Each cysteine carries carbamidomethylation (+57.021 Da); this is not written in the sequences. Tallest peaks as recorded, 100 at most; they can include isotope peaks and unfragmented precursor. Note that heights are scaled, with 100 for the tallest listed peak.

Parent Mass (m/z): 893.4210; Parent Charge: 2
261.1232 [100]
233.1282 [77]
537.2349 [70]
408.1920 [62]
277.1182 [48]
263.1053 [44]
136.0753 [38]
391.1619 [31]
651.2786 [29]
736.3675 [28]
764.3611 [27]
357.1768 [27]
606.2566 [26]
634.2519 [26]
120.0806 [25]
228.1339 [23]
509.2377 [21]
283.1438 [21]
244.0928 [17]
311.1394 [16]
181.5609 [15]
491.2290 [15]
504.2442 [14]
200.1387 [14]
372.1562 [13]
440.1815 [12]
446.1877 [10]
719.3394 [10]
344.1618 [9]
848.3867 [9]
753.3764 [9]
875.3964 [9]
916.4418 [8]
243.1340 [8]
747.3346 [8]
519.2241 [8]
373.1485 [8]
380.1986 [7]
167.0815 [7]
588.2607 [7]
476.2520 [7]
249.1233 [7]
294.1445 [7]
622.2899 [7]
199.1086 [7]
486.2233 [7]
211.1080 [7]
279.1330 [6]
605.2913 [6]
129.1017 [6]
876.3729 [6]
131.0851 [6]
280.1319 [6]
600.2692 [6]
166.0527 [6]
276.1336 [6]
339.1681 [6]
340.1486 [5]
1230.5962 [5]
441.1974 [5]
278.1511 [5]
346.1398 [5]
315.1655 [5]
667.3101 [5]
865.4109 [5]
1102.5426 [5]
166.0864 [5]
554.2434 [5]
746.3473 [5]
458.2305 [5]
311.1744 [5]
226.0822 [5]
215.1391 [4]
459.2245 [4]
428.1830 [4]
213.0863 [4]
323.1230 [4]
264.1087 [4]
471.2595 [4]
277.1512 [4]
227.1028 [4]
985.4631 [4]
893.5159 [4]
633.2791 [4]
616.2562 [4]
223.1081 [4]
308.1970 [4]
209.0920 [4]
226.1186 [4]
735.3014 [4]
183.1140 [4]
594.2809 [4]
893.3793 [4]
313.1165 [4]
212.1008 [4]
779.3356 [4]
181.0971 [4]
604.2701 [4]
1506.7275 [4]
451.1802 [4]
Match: DSKDPPIYSVGAFENF (probable, 90%)
Molecular formula: C82H116N18O27
Theoretical neutral mass: 1784.8257 Da
Error: +1.0 ppm
Matched intensity: 17%
Bonds covered: 7 of 15
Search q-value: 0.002
Protein match: RNA-binding protein 12B (RBM12B, Q8IXT5)
Observed mass: 1784.827 Da
Assignments: immonium F = 120.0806 | immonium Y = 136.0753 | y1 = 166.0864 | y2-NH3 = 263.1053 | y2-NH3+i = 264.1087 | y2 = 280.1319 | y3-H2O = 391.1619 | b4-H2O = 428.1830 | b4 = 446.1877 | b6-H2O = 622.2899 | b7 = 753.3764 | b8 = 916.4418 | b9-H2O = 985.4631 | b10 = 1102.5426 | b12 = 1230.5962 | b14 = 1506.7275

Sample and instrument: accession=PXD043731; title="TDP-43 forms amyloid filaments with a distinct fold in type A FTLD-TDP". Taxon: Homo sapiens. Digest: chymotrypsin. The instrument in this experiment was Orbitrap Eclipse; ions were fragmented by HCD.